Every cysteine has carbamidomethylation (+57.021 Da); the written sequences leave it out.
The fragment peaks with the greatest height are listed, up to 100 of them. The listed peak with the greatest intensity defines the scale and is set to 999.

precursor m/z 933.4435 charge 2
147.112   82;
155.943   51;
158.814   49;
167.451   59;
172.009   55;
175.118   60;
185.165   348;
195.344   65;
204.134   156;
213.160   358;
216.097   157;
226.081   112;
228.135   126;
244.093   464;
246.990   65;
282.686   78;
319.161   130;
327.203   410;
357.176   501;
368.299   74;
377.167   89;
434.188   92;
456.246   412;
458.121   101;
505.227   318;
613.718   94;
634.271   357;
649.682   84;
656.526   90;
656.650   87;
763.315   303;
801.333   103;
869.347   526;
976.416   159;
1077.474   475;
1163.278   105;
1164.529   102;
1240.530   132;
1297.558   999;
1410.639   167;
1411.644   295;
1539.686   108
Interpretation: VLNELGYTNVEEADDGK
Confidence: almost certain
PTMs: none
Formula: C79H124N20O32
Explained intensity: 74%
Bonds covered: 14 of 16
Explained peaks: y1 at 147.112; y2 at 204.134; y3 at 319.161; y4 at 434.188; y5 at 505.227; y6 at 634.271; y7 at 763.315; y9 at 976.416; y10 at 1077.474; y11 at 1240.530; y12 at 1297.558; y13 at 1410.639; y14 at 1539.686; b2 at 213.160; b3 at 327.203; b4 at 456.246; a2 at 185.165; int TN at 216.097; int NE-H2O at 226.081; int LN at 228.135; int NE at 244.093; int LNE at 357.176

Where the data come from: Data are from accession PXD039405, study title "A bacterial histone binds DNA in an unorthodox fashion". Recorded for this sample: organism: Bdellovibrio bacteriovorus; material: cells; extract: whole cell extract; method: Q Exactive, HCD, 120 min gradient. The protein sample was treated with trypsin for digestion. Fragmentation used: HCD.